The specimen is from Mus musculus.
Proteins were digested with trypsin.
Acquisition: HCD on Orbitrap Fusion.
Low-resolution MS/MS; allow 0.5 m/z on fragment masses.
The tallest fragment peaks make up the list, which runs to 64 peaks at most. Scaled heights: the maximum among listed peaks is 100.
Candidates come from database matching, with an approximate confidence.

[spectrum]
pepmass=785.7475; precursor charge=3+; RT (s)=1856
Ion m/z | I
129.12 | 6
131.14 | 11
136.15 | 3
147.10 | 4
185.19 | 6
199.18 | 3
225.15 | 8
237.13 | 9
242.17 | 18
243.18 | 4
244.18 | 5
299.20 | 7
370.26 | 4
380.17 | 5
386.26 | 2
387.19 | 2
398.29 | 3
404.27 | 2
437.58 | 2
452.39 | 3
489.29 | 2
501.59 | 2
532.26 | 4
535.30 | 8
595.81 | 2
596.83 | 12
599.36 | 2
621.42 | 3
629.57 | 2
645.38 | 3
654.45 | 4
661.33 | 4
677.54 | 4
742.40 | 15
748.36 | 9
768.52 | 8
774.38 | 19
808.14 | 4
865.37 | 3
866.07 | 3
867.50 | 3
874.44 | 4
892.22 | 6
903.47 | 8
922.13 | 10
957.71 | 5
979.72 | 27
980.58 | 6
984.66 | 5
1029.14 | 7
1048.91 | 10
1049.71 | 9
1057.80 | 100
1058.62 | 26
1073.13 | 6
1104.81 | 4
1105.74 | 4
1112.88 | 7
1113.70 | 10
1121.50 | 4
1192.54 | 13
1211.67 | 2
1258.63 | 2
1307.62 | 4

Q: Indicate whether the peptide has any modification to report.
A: No.

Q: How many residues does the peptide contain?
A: 20 residues in total.

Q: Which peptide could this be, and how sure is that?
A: LQGVDLDRTVQQVNQEKQEK (99%)

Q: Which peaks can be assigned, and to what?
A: y18(2+) (1057.80), y16(2+) (979.72), b2 (242.17), y19-18(3+) or y19-17(3+) (742.40), y15(2+) (922.13), y18-18(2+) or y18-17(2+) (1048.91), y19(3+) (748.36), b2-17 (225.15), y7 (903.47), b3 (299.20), y17(2+) (1029.14), y1-18 (129.12), y8-18 (984.66), b4-18 (380.17), b12(2+) (677.54), y13(2+) (808.14), y19(2+) (1121.50), y5 (661.33), y1 (147.10), a4 (370.26), y4 (532.26), b4 (398.29), y7(2+) (452.39), y14(2+) (865.37), y3 (404.27), y3-18 (386.26), y10 (1258.63)

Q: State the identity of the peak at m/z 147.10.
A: For m/z 147.10, the assignment is y1: the last residue (K), charge 1+.

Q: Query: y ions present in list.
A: y1, y3, y4, y5, y7, y10, y13, y14, y15, y16, y17, y18 and y19.